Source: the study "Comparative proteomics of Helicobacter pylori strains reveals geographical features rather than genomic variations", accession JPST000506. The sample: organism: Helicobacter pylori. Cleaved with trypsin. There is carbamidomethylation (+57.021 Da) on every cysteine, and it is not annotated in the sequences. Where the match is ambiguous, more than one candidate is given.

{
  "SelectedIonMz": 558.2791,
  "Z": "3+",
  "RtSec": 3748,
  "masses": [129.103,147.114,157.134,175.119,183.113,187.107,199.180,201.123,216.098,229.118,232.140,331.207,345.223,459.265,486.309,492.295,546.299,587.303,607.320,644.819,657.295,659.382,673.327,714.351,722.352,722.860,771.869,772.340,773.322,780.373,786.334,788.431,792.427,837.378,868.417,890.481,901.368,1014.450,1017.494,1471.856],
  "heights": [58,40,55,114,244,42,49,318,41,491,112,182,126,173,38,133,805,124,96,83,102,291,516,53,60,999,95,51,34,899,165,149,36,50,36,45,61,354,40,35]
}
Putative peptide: IDVGDRNDEISQVGR (0.99)
PTMs: none; Error: -1.3 ppm; Share of listed intensity explained: 79%; Cleavages seen: 13 of 14; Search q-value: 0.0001; Measured neutral mass: 1671.815 Da
Assignments: 722.860: y_13²⁺, 780.373: y_14²⁺, 546.299: y_5, 673.327: y_12²⁺, 229.118: b_2, 1014.450: b_9, 201.123: a_2, 659.382: y_6, 331.207: y_3, 459.265: y_4, 788.431: y_7, 587.303: y_10²⁺, 175.119: y_1, 232.140: y_2, 771.869: y_14-NH3²⁺, 644.819: y_11²⁺, 714.351: y_13-NH3²⁺, 216.098: internal SQ, 1017.494: y_9